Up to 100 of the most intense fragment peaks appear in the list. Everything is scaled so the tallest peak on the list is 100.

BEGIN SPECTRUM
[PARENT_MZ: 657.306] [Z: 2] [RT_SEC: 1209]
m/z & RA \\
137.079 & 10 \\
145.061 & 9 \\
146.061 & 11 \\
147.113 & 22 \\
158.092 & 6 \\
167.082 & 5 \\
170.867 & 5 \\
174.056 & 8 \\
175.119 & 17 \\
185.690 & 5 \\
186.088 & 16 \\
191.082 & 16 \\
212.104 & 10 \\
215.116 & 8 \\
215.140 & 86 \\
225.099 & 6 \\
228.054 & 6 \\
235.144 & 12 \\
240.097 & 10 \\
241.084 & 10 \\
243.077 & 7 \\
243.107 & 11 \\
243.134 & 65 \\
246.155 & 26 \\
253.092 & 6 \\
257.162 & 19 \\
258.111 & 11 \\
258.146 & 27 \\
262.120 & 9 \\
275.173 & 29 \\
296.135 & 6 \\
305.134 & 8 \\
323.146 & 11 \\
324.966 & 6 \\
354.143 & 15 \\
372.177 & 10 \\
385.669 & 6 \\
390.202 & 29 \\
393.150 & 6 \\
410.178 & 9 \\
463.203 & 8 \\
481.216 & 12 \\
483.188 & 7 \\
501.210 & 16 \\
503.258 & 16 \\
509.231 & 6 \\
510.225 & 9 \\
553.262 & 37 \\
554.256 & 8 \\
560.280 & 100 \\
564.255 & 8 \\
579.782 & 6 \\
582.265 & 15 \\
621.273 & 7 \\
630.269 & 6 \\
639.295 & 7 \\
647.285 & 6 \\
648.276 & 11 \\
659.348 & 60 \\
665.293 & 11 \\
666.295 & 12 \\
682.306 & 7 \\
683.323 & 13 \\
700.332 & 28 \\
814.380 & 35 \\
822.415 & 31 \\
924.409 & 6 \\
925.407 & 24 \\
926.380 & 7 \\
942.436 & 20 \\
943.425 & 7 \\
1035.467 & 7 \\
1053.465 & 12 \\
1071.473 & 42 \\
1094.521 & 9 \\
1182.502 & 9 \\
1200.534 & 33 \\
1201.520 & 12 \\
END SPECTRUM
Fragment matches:
a2+ 215.14
b2+ 243.13
y8+ 1071.47
y4+ 553.26
y6+ 814.38
y9+ 1200.53
y2+ 275.17
y3+ 390.20
y5+ 700.33
y2-NH3+ 258.15
y7-NH3+ 925.41
y1+ 147.11
y7+ 942.44
y2-H2O+ 257.16
y8-H2O+ 1053.47
internal-EQ 258.11
internal-EQ-H2O 240.10
b3+ 372.18
internal-NF 262.12
y9-H2O+ 1182.50
y7-NH3++ 463.20
b7+ 924.41
ID: IEEQNFYDQK, 99%
Mods: none; Elemental formula: C58H84N14O21; Explained intensity: 45%; Cleavages seen: 9 of 9; Observed mass: 1312.597 Da

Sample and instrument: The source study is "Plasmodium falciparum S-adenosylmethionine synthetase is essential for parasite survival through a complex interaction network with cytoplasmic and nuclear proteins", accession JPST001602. The proteins underwent trypsin digestion. The spectra were recorded with HCD fragmentation.